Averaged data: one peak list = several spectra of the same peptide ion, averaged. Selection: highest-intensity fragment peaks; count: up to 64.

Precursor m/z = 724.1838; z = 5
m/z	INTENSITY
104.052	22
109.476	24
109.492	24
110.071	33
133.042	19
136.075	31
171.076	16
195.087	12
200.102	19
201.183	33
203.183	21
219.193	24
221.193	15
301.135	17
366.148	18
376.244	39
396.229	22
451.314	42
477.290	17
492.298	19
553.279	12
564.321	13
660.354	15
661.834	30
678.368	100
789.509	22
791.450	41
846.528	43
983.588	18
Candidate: [+304.2054]-ATSNIC[+57.0215]TAQALLANMAAMYAVYHGPAGLK[+304.2054] - 90%
Mods: an iTRAQ 8-plex tag on the N-terminus, carbamidomethylation on C6 and an iTRAQ 8-plex tag on K29
Elemental formula: C145[13C]14H258N42[15N]2O45S3
Calculated mass: 3615.8825 Da
Explained intensity: 69%
Bonds covered: 9 of 28
Organism: Arabidopsis thaliana
Order not shown by the fragments: C6-Y22, P25-L28
Labelled peaks: 451.314: y1, 789.509: y5, 846.528: y6, 983.588: y7, 492.298: y7++, 376.244: b1, 477.290: b2, 564.321: b3, 678.368: b4, 791.450: b5, 660.354: b4-H2O, 195.087: int(HG), 200.102: int(AQ), 366.148: int(AMY), 104.052: imm(M), 110.071: imm(H), 133.042: imm(C(cam)), 136.075: imm(Y)

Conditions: organism=Arabidopsis thaliana. Fragmentation mode: HCD.